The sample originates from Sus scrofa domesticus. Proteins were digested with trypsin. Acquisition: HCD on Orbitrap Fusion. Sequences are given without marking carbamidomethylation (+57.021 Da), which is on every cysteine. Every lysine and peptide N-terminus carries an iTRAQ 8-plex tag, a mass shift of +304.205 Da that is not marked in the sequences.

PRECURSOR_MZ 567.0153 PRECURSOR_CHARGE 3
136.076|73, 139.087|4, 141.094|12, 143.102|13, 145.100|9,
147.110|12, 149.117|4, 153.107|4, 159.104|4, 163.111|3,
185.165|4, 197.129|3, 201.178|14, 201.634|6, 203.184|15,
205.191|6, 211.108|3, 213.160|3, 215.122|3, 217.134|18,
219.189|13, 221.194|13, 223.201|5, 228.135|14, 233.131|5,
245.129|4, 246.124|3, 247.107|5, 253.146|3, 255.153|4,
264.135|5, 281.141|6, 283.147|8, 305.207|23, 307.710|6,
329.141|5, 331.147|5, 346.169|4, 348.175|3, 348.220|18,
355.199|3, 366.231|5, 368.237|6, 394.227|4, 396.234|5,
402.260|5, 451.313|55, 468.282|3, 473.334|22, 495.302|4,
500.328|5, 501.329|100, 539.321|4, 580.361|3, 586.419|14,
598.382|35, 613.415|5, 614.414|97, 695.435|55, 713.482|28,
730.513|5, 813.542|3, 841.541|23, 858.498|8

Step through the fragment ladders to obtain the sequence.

The neutral mass calculated from the precursor m/z 567.0153 and charge 3+ is 1698.024 Da.

Take water plus a proton (19.018) as the start and read the y series from the C-terminus:
y1 451.313: +432.295 = K(+304.21)
y2 598.382: +147.069 = F
y3 695.435: +97.053 = P
y4 858.498: +163.063 = Y
Intact peptide (MH+) less the final y ion: 840.53 = a gap, not read here

Reading the b ions from the N-terminus, with a proton (1.007) as the start:
b1 402.260: +401.253 = P with the terminal +304.21
b2 501.329: +99.069 = V
b3 614.414: +113.085 = L/I
b4 713.482: +99.068 = V
b5 841.541: +128.059 = Q

The spectrum matches PVIVQYPFK, whose calculated mass is 1698.033 Da. The mass differences alone cannot distinguish L from I.

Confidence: near certain
Assignments: imm. Y (136.076); internal-VI-CO (185.165); internal-VI (213.160); internal-PF-CO (217.134); internal-VQ (228.135); internal-PF (245.129); y3^2+ (348.220); b1 (402.260); y1 (451.313); a2 (473.334); b2 (501.329); a3 (586.419); y2 (598.382); b3 (614.414); y3 (695.435); b4 (713.482); a5 (813.542); b5 (841.541); y4 (858.498)